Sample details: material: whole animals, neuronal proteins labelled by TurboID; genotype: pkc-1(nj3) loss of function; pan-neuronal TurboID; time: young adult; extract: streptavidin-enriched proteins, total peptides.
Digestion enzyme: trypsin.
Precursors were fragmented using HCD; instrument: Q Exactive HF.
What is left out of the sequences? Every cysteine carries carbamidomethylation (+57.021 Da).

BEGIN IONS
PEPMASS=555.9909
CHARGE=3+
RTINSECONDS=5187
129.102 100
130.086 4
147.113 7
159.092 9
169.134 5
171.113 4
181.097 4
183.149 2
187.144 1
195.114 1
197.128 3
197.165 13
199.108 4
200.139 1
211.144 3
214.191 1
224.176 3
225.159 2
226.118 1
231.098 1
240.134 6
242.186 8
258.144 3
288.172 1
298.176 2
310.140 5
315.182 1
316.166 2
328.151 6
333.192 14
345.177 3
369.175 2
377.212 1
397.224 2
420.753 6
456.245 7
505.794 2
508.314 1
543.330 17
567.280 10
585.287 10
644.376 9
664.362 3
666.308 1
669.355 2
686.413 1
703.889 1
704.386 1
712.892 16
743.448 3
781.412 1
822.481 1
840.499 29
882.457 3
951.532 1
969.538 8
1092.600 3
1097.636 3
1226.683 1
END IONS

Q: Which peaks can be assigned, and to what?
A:
129.102  y1-H2O
130.086  y1-NH3
147.113  y1
159.092  imm(W)
169.134  PV-CO internal
171.113  PT-CO internal
181.097  PT-H2O internal
183.149  IP-CO internal
197.128  PV internal
199.108  PT internal
211.144  IP internal
214.191  a2
224.176  b2-H2O
225.159  b2-NH3
231.098  TE internal
240.134  EK-H2O internal
242.186  b2
258.144  EK internal
298.176  PVT internal
310.140  PTE-H2O internal
315.182  y2-H2O
316.166  y2-NH3
328.151  PTE internal
333.192  y2
397.224  PIW internal
420.753  y7++
456.245  PTEK internal
508.314  PVTPI internal
543.330  y4
585.287  PTEKE internal
644.376  y5
664.362  y11++
703.889  y12-H2O++
704.386  y12-NH3++
712.892  y12++
743.448  y6
822.481  y7-H2O
840.499  y7
951.532  y8-H2O
969.538  y8
1097.636  y9
1226.683  y10

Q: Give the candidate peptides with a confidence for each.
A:
1) KIPTEKEPVTPIWK (99%)

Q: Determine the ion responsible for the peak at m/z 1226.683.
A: That peak, m/z 1226.683, is y10: the last 10 residues (EKEPVTPIWK), charge 1+.